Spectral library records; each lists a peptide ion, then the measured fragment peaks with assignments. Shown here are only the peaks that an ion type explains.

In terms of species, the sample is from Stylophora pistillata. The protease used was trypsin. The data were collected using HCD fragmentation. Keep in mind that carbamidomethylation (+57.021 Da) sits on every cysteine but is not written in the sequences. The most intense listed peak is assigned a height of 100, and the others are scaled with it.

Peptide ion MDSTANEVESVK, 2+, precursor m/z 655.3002
129.102	33	y1-H2O
130.086	9	y1-NH3
147.112	35	y1
219.079	46	a2
247.074	94	b2
316.097	18	b3-H2O
333.212	32	y3
334.106	12	b3
417.143	18	b4-H2O
444.246	8	y4-H2O
462.254	41	y4
561.324	41	y5
646.300	7	precursor-H2O²⁺
690.369	26	y6
787.378	8	y7-NH3
804.411	79	y7
875.446	100	y8
976.497	44	y9
1063.524	99	y10
1178.550	65	y11
Assignment confidence: firm, 99%